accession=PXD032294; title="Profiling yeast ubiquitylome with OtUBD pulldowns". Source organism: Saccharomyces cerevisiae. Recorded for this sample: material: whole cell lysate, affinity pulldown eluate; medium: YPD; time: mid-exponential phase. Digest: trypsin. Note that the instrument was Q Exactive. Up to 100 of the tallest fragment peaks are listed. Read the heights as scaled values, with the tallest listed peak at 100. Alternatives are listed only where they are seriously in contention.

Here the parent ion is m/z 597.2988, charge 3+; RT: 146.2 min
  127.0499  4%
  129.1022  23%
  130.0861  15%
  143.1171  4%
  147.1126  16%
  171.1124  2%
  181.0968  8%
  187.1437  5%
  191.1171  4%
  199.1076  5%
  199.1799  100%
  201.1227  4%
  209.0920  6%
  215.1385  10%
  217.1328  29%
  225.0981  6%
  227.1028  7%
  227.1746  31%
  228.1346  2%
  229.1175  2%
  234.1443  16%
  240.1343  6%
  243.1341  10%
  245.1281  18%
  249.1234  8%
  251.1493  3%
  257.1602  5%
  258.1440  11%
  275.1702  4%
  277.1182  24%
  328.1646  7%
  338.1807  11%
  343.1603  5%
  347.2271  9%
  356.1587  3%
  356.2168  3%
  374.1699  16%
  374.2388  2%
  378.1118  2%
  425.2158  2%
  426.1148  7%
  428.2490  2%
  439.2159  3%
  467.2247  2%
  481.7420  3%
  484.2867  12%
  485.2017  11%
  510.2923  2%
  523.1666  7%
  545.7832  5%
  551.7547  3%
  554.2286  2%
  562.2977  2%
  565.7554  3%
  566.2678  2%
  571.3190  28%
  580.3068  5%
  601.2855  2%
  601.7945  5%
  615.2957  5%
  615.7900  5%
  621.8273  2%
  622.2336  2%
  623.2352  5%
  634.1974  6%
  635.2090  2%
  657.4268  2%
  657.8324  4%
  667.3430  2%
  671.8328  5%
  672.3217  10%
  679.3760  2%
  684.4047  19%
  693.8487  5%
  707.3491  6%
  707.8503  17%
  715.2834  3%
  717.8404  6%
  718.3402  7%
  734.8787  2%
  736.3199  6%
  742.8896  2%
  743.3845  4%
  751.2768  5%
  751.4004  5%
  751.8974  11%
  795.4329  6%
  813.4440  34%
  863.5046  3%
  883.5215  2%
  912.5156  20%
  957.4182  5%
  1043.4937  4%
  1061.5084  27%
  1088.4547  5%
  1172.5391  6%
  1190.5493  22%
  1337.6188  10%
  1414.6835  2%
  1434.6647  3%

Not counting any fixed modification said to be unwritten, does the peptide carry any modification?
Yes. Modification list: methylthio (MMTS) blocking on C7.

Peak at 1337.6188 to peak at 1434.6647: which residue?
Peak-to-peak difference 97.0459; matches proline (P), residue mass 97.0528.

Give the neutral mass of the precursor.
1788.875 Da, the result of (m/z minus 1.00728) times 3.

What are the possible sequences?
- IIEPFEC[+45.9877]VEISHISK (confident, 99%)

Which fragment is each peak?
129.1022 -> y1-H2O | 130.0861 -> y1-NH3 | 147.1126 -> y1 | 199.1076 -> internal EP-CO | 199.1799 -> a2 | 201.1227 -> internal IS | 209.0920 -> internal EP-H2O | 215.1385 -> internal IE-CO | 217.1328 -> internal PF-CO | 225.0981 -> internal SH | 227.1028 -> internal EP | 227.1746 -> b2 | 229.1175 -> internal VE | 234.1443 -> y2 | 243.1341 -> internal IE | 245.1281 -> internal PF | 249.1234 -> internal FE-CO | 251.1493 -> internal HI | 277.1182 -> internal FE | 338.1807 -> internal ISH | 347.2271 -> y3 | 356.1587 -> internal EPF-H2O | 356.2168 -> b3 | 374.1699 -> internal EPF | 378.1118 -> internal EC[+45.9877]V | 425.2158 -> internal SHIS | 426.1148 -> internal FEC[+45.9877] | 467.2247 -> internal EISH | 484.2867 -> y4 | 523.1666 -> internal PFEC[+45.9877] | 571.3190 -> y5 | 622.2336 -> internal PFEC[+45.9877]V | 684.4047 -> y6 | 717.8404 -> y12++ | 718.3402 -> y12++ iso1 | 751.2768 -> internal PFEC[+45.9877]VE | 795.4329 -> y7-H2O | 813.4440 -> y7 | 912.5156 -> y8 | 1043.4937 -> y9-H2O | 1061.5084 -> y9 | 1172.5391 -> y10-H2O | 1190.5493 -> y10 | 1337.6188 -> y11 | 1434.6647 -> y12

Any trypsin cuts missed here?
Missed sites: 0.